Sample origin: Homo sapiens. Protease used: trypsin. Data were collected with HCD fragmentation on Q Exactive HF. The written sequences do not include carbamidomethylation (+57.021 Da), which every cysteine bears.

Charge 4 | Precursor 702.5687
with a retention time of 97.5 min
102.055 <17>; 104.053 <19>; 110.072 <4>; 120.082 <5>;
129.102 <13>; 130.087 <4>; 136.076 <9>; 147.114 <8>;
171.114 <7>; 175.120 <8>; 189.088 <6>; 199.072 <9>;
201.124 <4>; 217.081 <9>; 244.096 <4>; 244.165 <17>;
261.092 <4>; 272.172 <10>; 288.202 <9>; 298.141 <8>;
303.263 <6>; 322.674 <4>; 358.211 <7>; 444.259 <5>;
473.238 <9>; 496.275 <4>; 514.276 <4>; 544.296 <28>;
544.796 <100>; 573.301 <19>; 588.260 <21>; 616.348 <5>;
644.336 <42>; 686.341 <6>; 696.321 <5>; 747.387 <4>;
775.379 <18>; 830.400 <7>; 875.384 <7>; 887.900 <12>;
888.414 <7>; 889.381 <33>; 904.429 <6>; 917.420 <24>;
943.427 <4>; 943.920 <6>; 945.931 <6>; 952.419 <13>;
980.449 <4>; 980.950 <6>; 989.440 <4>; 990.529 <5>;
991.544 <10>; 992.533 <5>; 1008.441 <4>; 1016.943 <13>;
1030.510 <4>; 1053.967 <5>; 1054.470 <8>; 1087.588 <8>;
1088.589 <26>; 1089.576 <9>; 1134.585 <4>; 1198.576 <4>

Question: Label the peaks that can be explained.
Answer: imm. E at 102.06 | imm. M at 104.05 | y1-H2O at 129.10 | y1-NH3 at 130.09 | y1 at 147.11 | ES-CO internal at 189.09 | ES-H2O internal at 199.07 | SI internal at 201.12 | ES internal at 217.08 | y2 at 244.17 | ME internal at 261.09 | b6++ at 322.67 | y3 at 358.21 | b4 at 444.26 | y4 at 473.24 | b5 at 573.30 | y5 at 588.26 | a6 at 616.35 | b6 at 644.34 | b12++ at 696.32 | a7 at 747.39 | b7 at 775.38 | y7 at 830.40 | y15++ at 887.90 | b15++ at 889.38 | b8 at 904.43 | y8 at 917.42 | y16-H2O++ at 943.43 | y16-NH3++ at 943.92 | b16++ at 945.93 | y16++ at 952.42 | b17-H2O++ at 980.45 | b17-H2O++ M+1 at 980.95 | b17++ at 989.44 | y17-NH3++ at 1008.44 | y17++ at 1016.94 | y9 at 1030.51 | b18++ at 1053.97 | b18++ M+1 at 1054.47

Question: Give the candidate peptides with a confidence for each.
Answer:
* RSSIEAMEESDRPCEISEIDDNPK - 99%